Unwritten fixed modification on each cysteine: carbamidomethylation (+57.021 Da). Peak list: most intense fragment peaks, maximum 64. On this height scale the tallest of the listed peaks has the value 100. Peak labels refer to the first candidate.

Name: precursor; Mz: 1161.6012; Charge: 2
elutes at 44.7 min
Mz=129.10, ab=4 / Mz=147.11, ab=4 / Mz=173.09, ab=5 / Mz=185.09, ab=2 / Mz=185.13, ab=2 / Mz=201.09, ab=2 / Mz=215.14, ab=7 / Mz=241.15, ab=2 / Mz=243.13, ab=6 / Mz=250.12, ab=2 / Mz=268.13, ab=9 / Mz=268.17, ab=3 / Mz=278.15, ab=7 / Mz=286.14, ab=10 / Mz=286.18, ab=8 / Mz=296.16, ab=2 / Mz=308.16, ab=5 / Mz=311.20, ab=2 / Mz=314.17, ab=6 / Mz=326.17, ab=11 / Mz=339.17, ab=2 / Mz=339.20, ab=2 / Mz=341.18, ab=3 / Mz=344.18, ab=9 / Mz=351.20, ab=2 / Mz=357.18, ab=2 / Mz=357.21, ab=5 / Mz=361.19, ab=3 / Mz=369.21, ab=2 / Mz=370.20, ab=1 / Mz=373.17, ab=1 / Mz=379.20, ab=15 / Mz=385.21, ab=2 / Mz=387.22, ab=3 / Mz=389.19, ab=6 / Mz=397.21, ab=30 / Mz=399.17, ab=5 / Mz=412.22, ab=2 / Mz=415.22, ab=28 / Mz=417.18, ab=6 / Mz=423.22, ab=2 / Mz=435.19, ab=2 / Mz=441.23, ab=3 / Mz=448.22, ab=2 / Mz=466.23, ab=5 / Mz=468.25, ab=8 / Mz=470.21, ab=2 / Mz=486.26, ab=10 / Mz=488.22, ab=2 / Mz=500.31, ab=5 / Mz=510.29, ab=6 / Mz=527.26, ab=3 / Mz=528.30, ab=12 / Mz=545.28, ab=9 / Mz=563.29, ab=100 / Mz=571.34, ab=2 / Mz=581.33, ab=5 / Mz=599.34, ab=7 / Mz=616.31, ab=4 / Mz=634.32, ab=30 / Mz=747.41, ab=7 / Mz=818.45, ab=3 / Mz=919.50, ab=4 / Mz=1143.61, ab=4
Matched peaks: 147.11 -> y1 +K | 278.15 -> y2 +M | 379.20 -> y3 +T | 466.23 -> y4 +S | 563.29 -> y5 +P | 634.32 -> y6 +A | 747.41 -> y7 +L | 818.45 -> y8 +A | 919.50 -> y9 +T | 129.10 -> y1-H2O | 361.19 -> y3-H2O | 448.22 -> y4-H2O | 545.28 -> y5-H2O | 616.31 -> y6-H2O | 1143.61 -> y11-H2O | 173.09 -> int TA | 185.09 -> int PS | 185.13 -> int IA | 215.14 -> int IT | 243.13 -> int EI | 268.13 -> int PST-H2O | 268.17 -> int PGI | 286.14 -> int PST | 286.18 -> int ITA | 326.17 -> int EIT-H2O | 339.20 -> int PGIA | 344.18 -> int EIT | 357.18 -> int GIAD | 357.21 -> int TALA | 369.21 -> int LAPS | 415.22 -> int EITA | 417.18 -> int PSTM
Best match: YPGIADRMQKEITALAPSTMK at M+1 - 0.80; else YPGIADRMQ[+0.9840]KEITALAPSTMK - 0.10
A deamidated peptide is hard to tell from a heavier isotope of the unmodified one.
Neutral mass: 2321.188 Da (M+1 peak)

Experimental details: This sample is of Homo sapiens origin. The sample: clinical group: histologically normal; time: adult; material: monocytes; extract: basic reversed-phase peptide fractionation; method: basic reversed-phase fractionation, LTQ Orbitrap Velos; fraction: 07. Spectra were acquired by HCD fragmentation.